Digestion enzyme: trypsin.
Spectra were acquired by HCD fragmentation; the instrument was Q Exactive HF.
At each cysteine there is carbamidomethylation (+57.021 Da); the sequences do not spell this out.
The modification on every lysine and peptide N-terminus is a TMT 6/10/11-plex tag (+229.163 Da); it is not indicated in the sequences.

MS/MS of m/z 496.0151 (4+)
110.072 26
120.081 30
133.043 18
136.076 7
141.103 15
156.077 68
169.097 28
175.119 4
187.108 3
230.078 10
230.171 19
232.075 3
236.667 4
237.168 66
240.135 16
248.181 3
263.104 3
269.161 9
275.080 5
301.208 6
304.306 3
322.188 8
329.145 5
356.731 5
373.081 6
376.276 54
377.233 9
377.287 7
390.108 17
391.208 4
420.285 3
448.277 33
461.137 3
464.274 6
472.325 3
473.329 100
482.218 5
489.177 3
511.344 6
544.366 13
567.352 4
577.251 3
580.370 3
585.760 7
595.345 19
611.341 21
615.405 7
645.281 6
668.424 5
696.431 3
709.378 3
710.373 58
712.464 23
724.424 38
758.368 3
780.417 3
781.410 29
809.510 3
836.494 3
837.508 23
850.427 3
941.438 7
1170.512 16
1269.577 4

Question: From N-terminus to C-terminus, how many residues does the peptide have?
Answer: Its length is 14 residues.

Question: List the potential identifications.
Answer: FAFDACNDVPAAPK [almost certain, 99%]

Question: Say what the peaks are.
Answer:
376.276  y1
473.329  y2
237.168  y2^2+
544.366  y3
615.405  y4
356.731  y5^2+
448.277  b2
595.345  b3
710.373  b4
781.410  b5
941.438  b6
1170.512  b8
1269.577  b9
420.285  a2
567.352  a3
141.103  int(PA-28)
169.097  int(PA)
230.078  int(ND)
232.075  int(AC)
240.135  int(PAA)
263.104  int(FD)
275.080  int(CN)
329.145  int(NDV)
390.108  int(CND)
489.177  int(CNDV)
120.081  F immonium
133.043  C(cam) immonium
230.171  whole tag

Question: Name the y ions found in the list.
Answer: y1, y2, y3, y4 and y5.